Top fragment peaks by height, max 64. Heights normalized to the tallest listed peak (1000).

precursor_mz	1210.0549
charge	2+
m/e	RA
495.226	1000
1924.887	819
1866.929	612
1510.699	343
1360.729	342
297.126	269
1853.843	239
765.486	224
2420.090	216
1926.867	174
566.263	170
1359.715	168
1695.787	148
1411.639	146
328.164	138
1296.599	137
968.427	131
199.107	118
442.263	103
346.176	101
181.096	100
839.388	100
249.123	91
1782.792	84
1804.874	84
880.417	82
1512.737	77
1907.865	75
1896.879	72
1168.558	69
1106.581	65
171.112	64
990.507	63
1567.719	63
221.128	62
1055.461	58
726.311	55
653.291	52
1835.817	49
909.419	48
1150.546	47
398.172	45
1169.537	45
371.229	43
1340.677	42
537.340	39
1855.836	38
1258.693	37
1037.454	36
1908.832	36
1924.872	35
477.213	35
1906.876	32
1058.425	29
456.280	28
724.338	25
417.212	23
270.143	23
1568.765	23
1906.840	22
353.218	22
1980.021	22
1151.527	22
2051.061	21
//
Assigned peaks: 171.112 -> b2; 181.096 -> internal-PT-H2O; 199.107 -> internal-PT; 221.128 -> internal-TF-CO; 249.123 -> internal-TF; 270.143 -> internal-APT; 297.126 -> y2; 328.164 -> internal-PTF-H2O; 346.176 -> internal-PTF; 398.172 -> y3; 417.212 -> internal-APTF; 477.213 -> y4-H2O; 495.226 -> y4; 566.263 -> y5; 724.338 -> y7; 726.311 -> b7; 839.388 -> b8; 909.419 -> y9; 968.427 -> b9; 1037.454 -> b10-H2O; 1055.461 -> b10; 1150.546 -> b11-H2O; 1168.558 -> b11; 1296.599 -> b12; 1411.639 -> b13; 1510.699 -> b14; 1567.719 -> b15; 1695.787 -> b16; 1782.792 -> b17; 1835.817 -> b18-H2O; 1853.843 -> b18; 1896.879 -> a19; 1906.876 -> b19-H2O; 1907.865 -> b19-NH3; 1924.887 -> b19
Possible peptides:
* GISEDSHLESLQDVGQSAAPTFM, probability 0.99
Modifications: none | Error: -2.3 ppm | Backbone bonds with an ion: 16 of 22 | Protein match: Microtubule-associated protein 4 (MAP4, P27816) | Taxon: Homo sapiens | Measured neutral mass: 2418.095 Da

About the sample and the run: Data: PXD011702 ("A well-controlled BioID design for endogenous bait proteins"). Taxon: Homo sapiens. Experimental condition: strain: HCT116; material: cells; treatment: doxorubicin and biotin; dose: doxorubicin 1 µM; biotin 50 µM; time: 24 h; medium: McCoy's 5A with dialyzed FBS; extract: streptavidin enrichment of biotinylated proteins. Proteolysis was carried out with trypsin. Instrument of acquisition: Q Exactive. Multiply charged fragments may be listed at their singly charged m/z, since the data were charge-deconvoluted.